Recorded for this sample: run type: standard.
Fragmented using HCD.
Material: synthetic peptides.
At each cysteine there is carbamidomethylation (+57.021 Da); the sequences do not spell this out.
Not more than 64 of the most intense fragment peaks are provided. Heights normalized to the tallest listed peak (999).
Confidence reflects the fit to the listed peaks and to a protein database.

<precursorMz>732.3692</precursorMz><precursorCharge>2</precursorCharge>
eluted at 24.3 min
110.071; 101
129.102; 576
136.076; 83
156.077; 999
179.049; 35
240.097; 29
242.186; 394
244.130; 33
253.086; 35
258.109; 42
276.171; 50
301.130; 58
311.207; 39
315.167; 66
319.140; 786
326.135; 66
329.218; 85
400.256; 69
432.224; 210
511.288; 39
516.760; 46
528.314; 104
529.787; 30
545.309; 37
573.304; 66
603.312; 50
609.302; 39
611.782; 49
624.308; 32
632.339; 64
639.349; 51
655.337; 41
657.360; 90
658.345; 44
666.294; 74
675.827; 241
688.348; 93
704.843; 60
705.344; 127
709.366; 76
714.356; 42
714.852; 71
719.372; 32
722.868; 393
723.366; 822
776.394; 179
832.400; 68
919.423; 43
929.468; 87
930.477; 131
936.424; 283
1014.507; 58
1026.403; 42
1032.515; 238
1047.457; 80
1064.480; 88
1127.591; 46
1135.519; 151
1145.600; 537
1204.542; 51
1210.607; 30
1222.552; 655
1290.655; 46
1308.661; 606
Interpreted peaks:
- 156.077: y1
- 723.366: p-H2O^2+
- 319.140: y2
- 1222.552: y11
- 1308.661: b12
- 1145.600: b11
- 242.186: b2
- 936.424: y8
- 675.827: y12^2+
- 1032.515: b10
- 432.224: y3
- 776.394: y7
- 1135.519: y10
- 528.314: b5
- 110.071: imm(H)
- 688.348: b6
- 1064.480: y9
- 329.218: b3
- 136.076: imm(Y)
- 1047.457: y9-NH3
- 400.256: b4
- 832.400: b8
- 573.304: b11^2+
- 632.339: y5
- 1014.507: b10-H2O
- 301.130: y2-H2O
- 1204.542: y11-H2O
- 611.782: y11^2+
- 1290.655: b12-H2O
- 516.760: b10^2+
- 1127.591: b11-H2O
- 919.423: b9
- 311.207: b3-H2O
- 511.288: b5-NH3
- 545.309: y4
- 719.372: y6
Interpretation: LKSAQCGSSIIYH
Probability correct: 0.99
Could also be: none in contention
Error: -0.0 ppm; Precursor neutral mass: 1462.724 Da